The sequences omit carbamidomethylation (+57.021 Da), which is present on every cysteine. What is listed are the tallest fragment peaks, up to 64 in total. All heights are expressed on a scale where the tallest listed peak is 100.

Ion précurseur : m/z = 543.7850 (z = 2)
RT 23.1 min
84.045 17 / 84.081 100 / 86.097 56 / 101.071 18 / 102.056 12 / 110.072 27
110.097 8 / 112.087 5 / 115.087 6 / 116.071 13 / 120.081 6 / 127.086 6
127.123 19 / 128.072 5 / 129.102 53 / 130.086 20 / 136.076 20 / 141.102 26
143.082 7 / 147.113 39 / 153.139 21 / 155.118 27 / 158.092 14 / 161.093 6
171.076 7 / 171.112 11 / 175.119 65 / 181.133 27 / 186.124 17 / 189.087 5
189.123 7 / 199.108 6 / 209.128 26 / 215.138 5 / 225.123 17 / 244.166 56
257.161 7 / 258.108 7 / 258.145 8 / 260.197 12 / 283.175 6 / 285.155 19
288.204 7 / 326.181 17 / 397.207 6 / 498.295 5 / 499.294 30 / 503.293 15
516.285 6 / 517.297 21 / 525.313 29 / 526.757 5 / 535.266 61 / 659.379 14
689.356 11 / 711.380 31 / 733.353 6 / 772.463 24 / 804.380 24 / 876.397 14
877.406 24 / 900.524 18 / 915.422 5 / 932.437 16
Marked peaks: 84.045 (immonium Q-NH3); 84.081 (immonium K-NH3); 86.097 (immonium L/I); 101.071 (immonium Q); 112.087 (immonium R-NH3); 127.123 (a1+); 155.118 (b1+); 158.092 (y1-NH3+); 175.119 (y1+); 283.175 (b2+); 503.293 (y4+); 535.266 (precursor-NH3++); 689.356 (y6+); 804.380 (y7+); 915.422 (y8-NH3+); 932.437 (y8+)
Potential peptides:
1) (+26)-KQDADSLQR | 80%
2) something unlisted | 20%
Precursor neutral mass: 1085.555 Da

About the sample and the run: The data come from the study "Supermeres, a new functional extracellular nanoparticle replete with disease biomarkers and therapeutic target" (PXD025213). This sample is of Homo sapiens origin. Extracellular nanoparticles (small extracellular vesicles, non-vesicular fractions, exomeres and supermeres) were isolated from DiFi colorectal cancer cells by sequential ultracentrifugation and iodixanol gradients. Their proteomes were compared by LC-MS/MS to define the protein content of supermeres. The digesting enzyme was trypsin. The fragmentation method was HCD, and the measurements were made on Q Exactive Plus.